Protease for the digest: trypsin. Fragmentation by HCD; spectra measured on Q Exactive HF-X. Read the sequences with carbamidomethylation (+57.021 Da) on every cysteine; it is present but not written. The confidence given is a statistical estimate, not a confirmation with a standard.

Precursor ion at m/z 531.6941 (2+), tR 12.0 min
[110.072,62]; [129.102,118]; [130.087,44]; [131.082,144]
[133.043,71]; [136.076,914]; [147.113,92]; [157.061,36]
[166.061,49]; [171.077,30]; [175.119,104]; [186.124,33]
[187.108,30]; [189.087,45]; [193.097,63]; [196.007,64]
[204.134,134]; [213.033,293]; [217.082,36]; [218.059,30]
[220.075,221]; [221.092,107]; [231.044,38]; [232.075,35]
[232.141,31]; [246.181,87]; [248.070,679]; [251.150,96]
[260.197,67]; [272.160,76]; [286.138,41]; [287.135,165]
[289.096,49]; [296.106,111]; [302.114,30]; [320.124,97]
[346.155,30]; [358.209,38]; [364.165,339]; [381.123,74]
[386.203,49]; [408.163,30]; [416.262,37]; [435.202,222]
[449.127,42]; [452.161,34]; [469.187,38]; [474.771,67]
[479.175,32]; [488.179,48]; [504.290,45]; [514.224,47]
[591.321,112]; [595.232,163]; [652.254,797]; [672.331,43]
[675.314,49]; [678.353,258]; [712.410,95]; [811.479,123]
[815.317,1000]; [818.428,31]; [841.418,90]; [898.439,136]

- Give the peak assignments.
  y7	815.317
immonium Y	136.076
y6	652.254
b2	248.070
y3	364.165
y4	435.202
a2	220.075
y5	595.232
y2	204.134
y1-H2O	129.102
int. YG	221.092
y1	147.113
int. CYG	381.123
immonium C(cam)	133.043
int. YG-CO	193.097
int. GCA	289.096
y8^2+	488.179
y1-NH3	130.087
int. GCAC	449.127
int. CA	232.075
int. YGCA	452.161
y2-H2O	186.124
y3-H2O	346.155
y2-NH3	187.108
int. GC	218.059
y7^2+	408.163

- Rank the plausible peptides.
  SCYGCACGK
P(correct): 0.99

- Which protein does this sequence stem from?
  Vacuolar sorting protein Vps3844 C-terminal domain-containing protein (A0A0F7SN22), residues 323 to 331.